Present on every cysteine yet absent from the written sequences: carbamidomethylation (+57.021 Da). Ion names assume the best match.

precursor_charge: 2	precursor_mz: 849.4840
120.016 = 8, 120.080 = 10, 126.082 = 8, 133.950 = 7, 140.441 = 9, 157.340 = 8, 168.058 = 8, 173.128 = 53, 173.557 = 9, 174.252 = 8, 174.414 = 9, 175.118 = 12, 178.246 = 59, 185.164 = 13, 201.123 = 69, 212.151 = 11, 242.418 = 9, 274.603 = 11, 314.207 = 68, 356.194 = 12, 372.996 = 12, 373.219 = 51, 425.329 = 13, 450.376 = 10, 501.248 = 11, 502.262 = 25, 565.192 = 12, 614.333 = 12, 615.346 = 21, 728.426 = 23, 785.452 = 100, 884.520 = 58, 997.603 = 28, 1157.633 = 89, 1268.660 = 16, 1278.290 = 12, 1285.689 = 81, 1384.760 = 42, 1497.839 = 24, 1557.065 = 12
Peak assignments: 175.118 is y1+ | 373.219 is y3+ | 502.262 is y4+ | 615.346 is y5+ | 728.426 is y6+ | 785.452 is y7+ | 884.520 is y8+ | 997.603 is y9+ | 1157.633 is y10+ | 1285.689 is y11+ | 1384.760 is y12+ | 1497.839 is y13+ | 201.123 is b2+ | 314.207 is b3+ | 356.194 is y3-NH3+ | 1268.660 is y11-NH3+ | 173.128 is a2+ | 501.248 is internal-LVQC
Best match: TVLVQCLVGLLEPTR, 99%
Mass error: -0.7 ppm | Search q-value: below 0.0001

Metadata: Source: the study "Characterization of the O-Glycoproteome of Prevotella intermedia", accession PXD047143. The sample analysed here came from Prevotella intermedia ATCC 25611 = DSM 20706. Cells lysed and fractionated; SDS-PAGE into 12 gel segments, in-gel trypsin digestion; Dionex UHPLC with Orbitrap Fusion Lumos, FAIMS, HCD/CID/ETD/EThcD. The protease used was trypsin. MS instrument: Orbitrap Fusion Lumos.